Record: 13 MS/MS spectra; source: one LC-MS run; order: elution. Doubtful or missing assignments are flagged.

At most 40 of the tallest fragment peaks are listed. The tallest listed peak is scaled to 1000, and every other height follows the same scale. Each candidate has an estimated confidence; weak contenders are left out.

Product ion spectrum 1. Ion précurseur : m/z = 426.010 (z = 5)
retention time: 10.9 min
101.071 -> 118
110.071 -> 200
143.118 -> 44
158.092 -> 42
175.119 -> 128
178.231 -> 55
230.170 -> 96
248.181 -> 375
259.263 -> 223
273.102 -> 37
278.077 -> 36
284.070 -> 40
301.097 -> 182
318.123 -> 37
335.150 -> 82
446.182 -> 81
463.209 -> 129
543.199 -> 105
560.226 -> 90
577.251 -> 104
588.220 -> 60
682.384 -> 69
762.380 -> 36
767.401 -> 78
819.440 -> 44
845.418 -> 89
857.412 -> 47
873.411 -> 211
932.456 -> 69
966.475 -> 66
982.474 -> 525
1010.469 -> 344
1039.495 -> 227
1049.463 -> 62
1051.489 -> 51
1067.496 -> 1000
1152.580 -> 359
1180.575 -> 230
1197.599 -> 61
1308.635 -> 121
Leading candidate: [TMT6plex]-M[Oxidation]H[Oxidation]NTQHGLQQLNQC[Carbamidomethyl]R
Confidence in the match: low, 50%
Lower-ranked matches: [TMT6plex]-M[Oxidation]HNTQH[Oxidation]GLQQLNQC[Carbamidomethyl]R, very low, 25%; anything else, very low, 25%
The peaks do not settle the modification site.
Interpreted peaks, assuming the first: Q immonium (101.071); H immonium (110.071); y1-NH3 (158.092); y1 (175.119); whole tag (230.170); y2-NH3 (318.123); y2 (335.150); y3-NH3 (446.182); y3 (463.209); y4-NH3 (560.226); y4 (577.251); a5 (845.418); b5 (873.411); a6 (982.474); b6 (1010.469); a7 (1039.495); b7 (1067.496); a8 (1152.580); b8 (1180.575); b9 (1308.635)

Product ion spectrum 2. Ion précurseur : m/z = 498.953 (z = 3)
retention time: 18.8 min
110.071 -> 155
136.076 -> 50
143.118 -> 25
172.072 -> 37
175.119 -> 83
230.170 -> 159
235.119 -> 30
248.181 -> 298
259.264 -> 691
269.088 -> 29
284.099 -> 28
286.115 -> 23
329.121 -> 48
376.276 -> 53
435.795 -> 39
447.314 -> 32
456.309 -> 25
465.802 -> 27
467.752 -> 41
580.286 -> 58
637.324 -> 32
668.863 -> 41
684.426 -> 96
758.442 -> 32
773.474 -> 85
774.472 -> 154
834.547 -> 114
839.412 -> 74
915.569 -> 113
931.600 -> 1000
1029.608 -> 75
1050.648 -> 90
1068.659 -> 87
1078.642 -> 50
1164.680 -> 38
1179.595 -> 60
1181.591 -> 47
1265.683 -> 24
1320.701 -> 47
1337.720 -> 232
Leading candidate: [TMT6plex]-NK[TMT6plex]VN[Deamidated]NYQR
Confidence in the match: very low, 25%
Lower-ranked matches: [TMT6plex]-N[Deamidated]K[TMT6plex]VNNYQR, very low, 15%; anything else, low, 60%
The peaks do not settle the modification site.
Interpreted peaks, assuming the first: Y immonium (136.076); y1 (175.119); whole tag (230.170); y4 (580.286); b4 (915.569); b5 (1029.608)

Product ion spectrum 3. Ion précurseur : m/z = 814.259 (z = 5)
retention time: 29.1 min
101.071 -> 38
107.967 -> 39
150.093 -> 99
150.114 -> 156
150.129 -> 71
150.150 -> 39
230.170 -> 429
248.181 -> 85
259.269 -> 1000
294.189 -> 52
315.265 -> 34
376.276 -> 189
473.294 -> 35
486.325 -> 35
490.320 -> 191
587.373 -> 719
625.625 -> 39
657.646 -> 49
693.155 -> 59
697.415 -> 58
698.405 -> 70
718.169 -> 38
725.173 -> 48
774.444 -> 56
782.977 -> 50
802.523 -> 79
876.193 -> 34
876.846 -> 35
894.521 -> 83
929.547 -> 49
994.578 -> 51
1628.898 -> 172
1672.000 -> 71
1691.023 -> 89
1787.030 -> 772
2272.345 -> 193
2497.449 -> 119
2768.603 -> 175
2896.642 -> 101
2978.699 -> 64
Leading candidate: [TMT6plex]-SQK[TMT6plex]PAETNK[TMT6plex]N[Deamidated]K[TMT6plex]QPQGVNQQSAGNQPNK[TMT6plex]
Confidence in the match: low, 45%
Lower-ranked matches: [TMT6plex]-SQK[TMT6plex]PAETNK[TMT6plex]NK[TMT6plex]Q[Deamidated]PQGVNQQSAGNQPNK[TMT6plex], very low, 15%; [TMT6plex]-SQK[TMT6plex]PAETN[Deamidated]K[TMT6plex]NK[TMT6plex]QPQGVNQQSAGNQPNK[TMT6plex], very low, 10%; [TMT6plex]-SQK[TMT6plex]PAETNK[TMT6plex]NK[TMT6plex]QPQGVNQQSAGN[Deamidated]QPNK[TMT6plex], very low, 5%; anything else, very low, 25%
The peaks do not settle the modification site.
Interpreted peaks, assuming the first: Q immonium (101.071); whole tag (230.170); y3++ (294.189); y1 (376.276); y2-NH3 (473.294); int(QK[TMT6plex]) (486.325); y2 (490.320); y3 (587.373); y4-NH3 (698.405); b3 (802.523); b9 (1672.000); b10 (1787.030); b12 (2272.345); b14 (2497.449)

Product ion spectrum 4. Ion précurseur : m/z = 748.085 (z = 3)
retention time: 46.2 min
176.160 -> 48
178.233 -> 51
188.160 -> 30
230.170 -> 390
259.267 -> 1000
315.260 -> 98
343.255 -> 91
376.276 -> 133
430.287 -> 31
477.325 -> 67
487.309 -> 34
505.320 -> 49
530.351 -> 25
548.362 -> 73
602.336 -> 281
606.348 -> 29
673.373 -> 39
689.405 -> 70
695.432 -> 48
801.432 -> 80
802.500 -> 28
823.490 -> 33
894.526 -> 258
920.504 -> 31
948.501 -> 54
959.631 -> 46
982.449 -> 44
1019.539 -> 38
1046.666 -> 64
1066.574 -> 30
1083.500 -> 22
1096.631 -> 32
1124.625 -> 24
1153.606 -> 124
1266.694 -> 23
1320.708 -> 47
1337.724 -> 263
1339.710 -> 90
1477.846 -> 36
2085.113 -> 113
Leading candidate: [TMT6plex]-K[TMT6plex]FTQ[Deamidated]C[Carbamidomethyl]TNTISPEK[TMT6plex]
Confidence in the match: low, 60%
Lower-ranked matches: [TMT6plex]-K[TMT6plex]FTQC[Carbamidomethyl]TN[Deamidated]TISPEK[TMT6plex], very low, 25%; anything else, very low, 15%
The peaks do not settle the modification site.
Interpreted peaks, assuming the first: whole tag (230.170); y1 (376.276); y2-H2O (487.309); y2 (505.320); y4 (689.405); a5 (1096.631); b5 (1124.625); b7 (1339.710)

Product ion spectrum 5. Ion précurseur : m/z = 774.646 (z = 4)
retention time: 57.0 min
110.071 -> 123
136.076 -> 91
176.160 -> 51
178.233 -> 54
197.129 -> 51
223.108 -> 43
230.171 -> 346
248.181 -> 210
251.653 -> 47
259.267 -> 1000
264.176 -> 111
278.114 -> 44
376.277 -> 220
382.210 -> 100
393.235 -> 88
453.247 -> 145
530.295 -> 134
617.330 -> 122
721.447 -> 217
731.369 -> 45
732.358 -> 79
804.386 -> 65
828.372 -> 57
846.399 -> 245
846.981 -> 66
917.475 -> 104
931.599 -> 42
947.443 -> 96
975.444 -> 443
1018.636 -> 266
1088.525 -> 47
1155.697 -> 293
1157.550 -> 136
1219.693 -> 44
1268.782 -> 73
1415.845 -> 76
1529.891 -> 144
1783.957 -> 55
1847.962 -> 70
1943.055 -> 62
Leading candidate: [TMT6plex]-YHSNDEISYYNFLHSM[Oxidation]K[TMT6plex]DK[TMT6plex] via the M+1 peak
Confidence in the match: fairly high, 95%
Lower-ranked matches: none in contention
Backbone bonds with an ion: 9 of 18
Interpreted peaks: H immonium (110.071); Y immonium (136.076); whole tag (230.171); y1 (376.277); b1 (393.235); b2 (530.295); b3 (617.330); b4 (731.369); b5 (846.399); y4-CH4SO (931.599); a6 (947.443); b6 (975.444); y5-CH4SO (1018.636); b7 (1088.525); y6-CH4SO (1155.697); b8-H2O (1157.550); y6 (1219.693); y7-CH4SO (1268.782); y8-CH4SO (1415.845); y9-CH4SO (1529.891); y12-CH4SO (1943.055)

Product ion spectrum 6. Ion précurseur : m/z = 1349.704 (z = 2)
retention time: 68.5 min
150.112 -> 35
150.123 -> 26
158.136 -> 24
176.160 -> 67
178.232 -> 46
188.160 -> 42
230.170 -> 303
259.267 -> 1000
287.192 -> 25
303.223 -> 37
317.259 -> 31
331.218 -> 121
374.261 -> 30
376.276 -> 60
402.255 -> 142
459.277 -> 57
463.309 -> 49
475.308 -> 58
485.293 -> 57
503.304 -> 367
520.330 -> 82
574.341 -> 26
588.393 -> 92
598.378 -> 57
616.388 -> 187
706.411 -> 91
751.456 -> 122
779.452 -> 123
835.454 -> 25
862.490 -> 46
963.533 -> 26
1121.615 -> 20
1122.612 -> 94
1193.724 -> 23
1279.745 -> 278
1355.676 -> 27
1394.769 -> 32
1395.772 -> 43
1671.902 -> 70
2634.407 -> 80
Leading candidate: [TMT6plex]-TATIYM[Oxidation]TFEN[Deamidated]SK[TMT6plex]EWGSK[TMT6plex] via the M+1 peak
Confidence in the match: fairly high, 90%
Lower-ranked matches: none in contention
Backbone bonds with an ion: 12 of 16
Interpreted peaks: whole tag (230.170); a1 (303.223); b1 (331.218); a2 (374.261); y1 (376.276); b2 (402.255); y2 (463.309); a3 (475.308); b3-H2O (485.293); b3 (503.304); y3 (520.330); int(SK[TMT6plex]E) (574.341); a4 (588.393); b4-H2O (598.378); b4 (616.388); y4 (706.411); a5 (751.456); b5 (779.452); y5 (835.454); b6-CH4SO (862.490); b7-CH4SO (963.533); y7 (1279.745); y8 (1394.769); y8 isotope (1395.772)

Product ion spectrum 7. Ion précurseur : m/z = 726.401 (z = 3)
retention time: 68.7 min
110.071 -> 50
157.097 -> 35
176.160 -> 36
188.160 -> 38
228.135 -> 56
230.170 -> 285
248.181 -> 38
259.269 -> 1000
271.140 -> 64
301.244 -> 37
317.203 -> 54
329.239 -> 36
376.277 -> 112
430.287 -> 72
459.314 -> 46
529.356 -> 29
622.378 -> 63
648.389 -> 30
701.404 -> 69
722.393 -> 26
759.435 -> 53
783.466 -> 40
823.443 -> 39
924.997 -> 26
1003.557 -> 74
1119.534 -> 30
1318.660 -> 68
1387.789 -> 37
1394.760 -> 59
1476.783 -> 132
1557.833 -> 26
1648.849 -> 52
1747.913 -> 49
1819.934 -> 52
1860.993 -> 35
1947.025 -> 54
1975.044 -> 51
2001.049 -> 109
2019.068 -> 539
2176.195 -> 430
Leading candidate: no peptide assigned

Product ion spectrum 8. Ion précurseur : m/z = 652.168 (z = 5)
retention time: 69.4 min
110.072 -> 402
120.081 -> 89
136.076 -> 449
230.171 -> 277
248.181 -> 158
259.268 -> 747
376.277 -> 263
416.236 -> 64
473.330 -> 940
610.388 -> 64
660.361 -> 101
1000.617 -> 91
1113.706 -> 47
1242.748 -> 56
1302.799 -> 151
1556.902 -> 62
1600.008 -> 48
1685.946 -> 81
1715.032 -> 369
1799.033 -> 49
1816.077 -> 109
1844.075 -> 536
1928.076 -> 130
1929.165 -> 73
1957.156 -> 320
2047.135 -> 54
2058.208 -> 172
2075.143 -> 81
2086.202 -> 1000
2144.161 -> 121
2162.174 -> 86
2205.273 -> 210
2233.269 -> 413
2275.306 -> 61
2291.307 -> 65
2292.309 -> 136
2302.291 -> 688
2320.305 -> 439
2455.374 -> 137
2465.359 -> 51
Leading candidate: [TMT6plex]-ADK[TMT6plex]INLEK[TMT6plex]DEIEFSYYHPK[TMT6plex] via the M+1 peak
Confidence in the match: high, 99%
Lower-ranked matches: none in contention
Backbone bonds with an ion: 14 of 18
Interpreted peaks: H immonium (110.072); F immonium (120.081); Y immonium (136.076); whole tag (230.171); y1 (376.277); b2 (416.236); y2 (473.330); y3 (610.388); b5 (1000.617); b6 (1113.706); b7 (1242.748); b8 (1600.008); b9 (1715.032); a10 (1816.077); b10 (1844.075); a11 (1929.165); b11 (1957.156); a12 (2058.208); b12 (2086.202); a13 (2205.273); b13 (2233.269); a14 (2292.309); b14-H2O (2302.291); b14 (2320.305); b15-H2O (2465.359)

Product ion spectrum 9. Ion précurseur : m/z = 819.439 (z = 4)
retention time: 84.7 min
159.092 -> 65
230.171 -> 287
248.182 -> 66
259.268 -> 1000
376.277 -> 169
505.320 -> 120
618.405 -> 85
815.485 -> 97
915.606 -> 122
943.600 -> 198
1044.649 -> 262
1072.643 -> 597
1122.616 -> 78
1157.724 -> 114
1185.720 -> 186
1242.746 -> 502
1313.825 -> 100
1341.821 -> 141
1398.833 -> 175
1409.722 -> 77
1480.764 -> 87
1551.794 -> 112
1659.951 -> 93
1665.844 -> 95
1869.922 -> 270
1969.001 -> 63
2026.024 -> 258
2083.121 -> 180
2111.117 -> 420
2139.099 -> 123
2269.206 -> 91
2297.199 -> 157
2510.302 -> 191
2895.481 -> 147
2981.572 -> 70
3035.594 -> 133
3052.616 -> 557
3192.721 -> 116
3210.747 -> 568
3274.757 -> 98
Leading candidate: [TMT6plex]-LK[TMT6plex]NEEIGVGFNAATGEWVNM[Oxidation]IEK[TMT6plex], carrying a sodium ion in place of a proton (+21.982 Da) at an undetermined site
Confidence in the match: fairly high, 90%
Lower-ranked matches: none in contention
Interpreted peaks: W immonium (159.092); whole tag (230.171); y1 (376.277); y2 (505.320); y3 (618.405); y5-CH4SO (815.485); a4 (915.606); b4 (943.600); a5 (1044.649); b5 (1072.643); a6 (1157.724); b6 (1185.720); b7 (1242.746); a8 (1313.825); b8 (1341.821); b9 (1398.833); y10-CH4SO (1409.722); y11-CH4SO (1480.764); y12-CH4SO (1551.794); b11 (1659.951); y13-CH4SO (1665.844); y16-CH4SO (1969.001); y17-CH4SO (2026.024); a16 (2083.121); b16 (2111.117); y18-CH4SO (2139.099); a17 (2269.206); b17 (2297.199); b19 (2510.302); p (3274.757)

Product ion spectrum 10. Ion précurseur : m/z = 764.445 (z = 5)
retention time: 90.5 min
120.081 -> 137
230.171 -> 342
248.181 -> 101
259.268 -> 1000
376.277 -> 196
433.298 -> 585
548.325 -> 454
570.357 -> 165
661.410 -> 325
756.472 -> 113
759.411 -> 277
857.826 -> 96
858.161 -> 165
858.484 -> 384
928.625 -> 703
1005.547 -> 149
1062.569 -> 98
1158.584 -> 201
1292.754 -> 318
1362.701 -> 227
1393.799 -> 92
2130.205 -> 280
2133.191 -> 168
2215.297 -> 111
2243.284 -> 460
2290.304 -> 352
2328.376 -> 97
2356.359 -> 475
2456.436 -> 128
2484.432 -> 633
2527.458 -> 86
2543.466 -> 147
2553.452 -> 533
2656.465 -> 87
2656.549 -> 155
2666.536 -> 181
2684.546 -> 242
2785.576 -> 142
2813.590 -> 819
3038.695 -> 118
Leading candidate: [TMT6plex]-AVVESEQAN[Deamidated]K[TMT6plex]K[TMT6plex]QELLQSLEVGSVLDGK[TMT6plex] via the M+2 peak
Confidence in the match: medium, 80%
Lower-ranked matches: [TMT6plex]-AVVESEQ[Deamidated]ANK[TMT6plex]K[TMT6plex]QELLQSLEVGSVLDGK[TMT6plex] via the M+2 peak, very low, 10%; anything else, very low, 10%
Interpreted peaks, assuming the first: whole tag (230.171); y1 (376.277); y2 (433.298); y3 (548.325); y4 (661.410); b17+++ (857.826); b17+++ isotope (858.161); b9 (1158.584); b13 (2130.205); a14 (2215.297); b14 (2243.284); a15 (2328.376); b15 (2356.359); a16 (2456.436); b16 (2484.432); b17-H2O (2553.452); a18 (2656.549); b18-H2O (2666.536); b18 (2684.546); b19 (2813.590); b22-H2O (3038.695)

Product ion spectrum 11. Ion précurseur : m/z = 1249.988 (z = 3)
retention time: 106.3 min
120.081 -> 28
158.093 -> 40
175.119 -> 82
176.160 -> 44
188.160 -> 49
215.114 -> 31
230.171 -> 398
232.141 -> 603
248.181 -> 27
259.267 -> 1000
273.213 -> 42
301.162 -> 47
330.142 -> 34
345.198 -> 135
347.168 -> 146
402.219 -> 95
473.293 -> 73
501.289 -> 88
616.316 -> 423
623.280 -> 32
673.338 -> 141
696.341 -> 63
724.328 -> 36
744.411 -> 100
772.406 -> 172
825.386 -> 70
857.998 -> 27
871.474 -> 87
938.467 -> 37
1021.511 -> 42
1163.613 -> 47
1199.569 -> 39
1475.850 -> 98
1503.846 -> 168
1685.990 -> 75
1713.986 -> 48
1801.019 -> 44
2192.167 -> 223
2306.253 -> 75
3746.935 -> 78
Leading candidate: [TMT6plex]-DGVDGVVSSTK[TMT6plex]PLSYGGNIIENFTLTFEN[Deamidated]GR via the M+2 peak
Confidence in the match: fairly high, 90%
Lower-ranked matches: none in contention
Backbone bonds with an ion: 18 of 30
Interpreted peaks: F immonium (120.081); y1-NH3 (158.093); y1 (175.119); y2-NH3 (215.114); whole tag (230.171); y2 (232.141); y3-NH3 (330.142); b1 (345.198); y3 (347.168); b2 (402.219); a3 (473.293); b3 (501.289); b4 (616.316); y5 (623.280); b5 (673.338); y6 (724.328); a6 (744.411); b6 (772.406); b7 (871.474); y8 (938.467); y10 (1199.569); a11 (1475.850); b11 (1503.846); a13 (1685.990); b13 (1713.986); b14 (1801.019); b18 (2192.167)

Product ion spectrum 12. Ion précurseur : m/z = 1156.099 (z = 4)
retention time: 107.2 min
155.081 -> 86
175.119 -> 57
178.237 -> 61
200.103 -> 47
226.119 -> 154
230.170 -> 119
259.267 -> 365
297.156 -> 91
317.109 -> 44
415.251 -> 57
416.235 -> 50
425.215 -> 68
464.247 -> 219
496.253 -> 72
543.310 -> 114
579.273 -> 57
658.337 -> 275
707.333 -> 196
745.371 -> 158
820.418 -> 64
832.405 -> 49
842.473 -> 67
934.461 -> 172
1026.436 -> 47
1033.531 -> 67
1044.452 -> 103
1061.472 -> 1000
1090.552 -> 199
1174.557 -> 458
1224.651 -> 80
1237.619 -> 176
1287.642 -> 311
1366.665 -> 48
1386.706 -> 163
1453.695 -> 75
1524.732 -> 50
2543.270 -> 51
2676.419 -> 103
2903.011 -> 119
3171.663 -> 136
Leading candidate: [TMT6plex]-ANQN[Deamidated]SSNDLLVPGAAQAIDQM[Oxidation]K[TMT6plex]LEIASEFGVNLGADTTSR
Confidence in the match: medium, 80%
Lower-ranked matches: [TMT6plex]-ANQN[Deamidated]SSNDLLVP[Oxidation]GAAQAIDQMK[TMT6plex]LEIASEFGVNLGADTTSR, very low, 15%
The peaks do not settle the modification site.
Interpreted peaks, assuming the first: int(PG) (155.081); y1 (175.119); int(AQ) (200.103); int(PGA) (226.119); whole tag (230.170); int(PGAA) (297.156); int(SND) (317.109); b2 (415.251); int(PGAAQ) (425.215); y4 (464.247); int(PGAAQA) (496.253); b3 (543.310); y5 (579.273); b4 (658.337); y7 (707.333); b5 (745.371); y8 (820.418); b6 (832.405); y9 (934.461); y10 (1033.531); b8-NH3 (1044.452); b8 (1061.472); y11 (1090.552); b9 (1174.557); y12 (1237.619); b10 (1287.642); y13 (1366.665); b11 (1386.706); y14 (1453.695); y15 (1524.732); y23-CH4SO (2676.419); y29-CH4SO (3171.663)

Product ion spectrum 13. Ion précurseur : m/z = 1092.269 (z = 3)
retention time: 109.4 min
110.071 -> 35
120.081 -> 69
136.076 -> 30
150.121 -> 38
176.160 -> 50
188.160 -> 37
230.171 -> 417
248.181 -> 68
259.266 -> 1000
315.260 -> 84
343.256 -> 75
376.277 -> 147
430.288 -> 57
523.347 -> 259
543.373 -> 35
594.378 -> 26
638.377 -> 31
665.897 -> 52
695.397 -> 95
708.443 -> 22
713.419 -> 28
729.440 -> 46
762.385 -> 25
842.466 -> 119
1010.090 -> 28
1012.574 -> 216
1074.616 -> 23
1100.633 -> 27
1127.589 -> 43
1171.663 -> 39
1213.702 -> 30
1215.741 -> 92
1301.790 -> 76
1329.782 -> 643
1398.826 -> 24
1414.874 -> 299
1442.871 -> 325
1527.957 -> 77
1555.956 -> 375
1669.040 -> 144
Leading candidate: [TMT6plex]-ISLGEK[TMT6plex]ENILLFSDEN[Deamidated]GIFGDFK[TMT6plex] via the M+1 peak
Confidence in the match: fairly high, 90%
Lower-ranked matches: none in contention
Backbone bonds with an ion: 15 of 22
Interpreted peaks: F immonium (120.081); whole tag (230.171); a1 (315.260); b1 (343.256); y1 (376.277); b2 (430.288); y2 (523.347); b3 (543.373); y3 (638.377); y4 (695.397); b9-NH3++ (713.419); b5 (729.440); y5 (842.466); y7 (1012.574); b7 (1215.741); a8 (1301.790); b8 (1329.782); a9 (1414.874); b9 (1442.871); a10 (1527.957); b10 (1555.956); b11 (1669.040)

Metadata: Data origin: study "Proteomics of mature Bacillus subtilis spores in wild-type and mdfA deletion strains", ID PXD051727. This sample is of Bacillus subtilis PY79 origin. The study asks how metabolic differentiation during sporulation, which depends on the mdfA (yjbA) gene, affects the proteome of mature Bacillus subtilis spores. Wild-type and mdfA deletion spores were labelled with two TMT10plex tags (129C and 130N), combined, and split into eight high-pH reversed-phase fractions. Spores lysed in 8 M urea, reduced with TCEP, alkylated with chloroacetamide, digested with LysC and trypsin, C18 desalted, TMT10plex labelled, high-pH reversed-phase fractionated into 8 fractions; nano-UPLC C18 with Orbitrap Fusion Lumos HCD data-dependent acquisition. Recorded for this sample: strain: PY79; material: mature spores; extract: high pH reversed-phase peptide fraction; fraction: 5. Digestion of the proteins employed trypsin.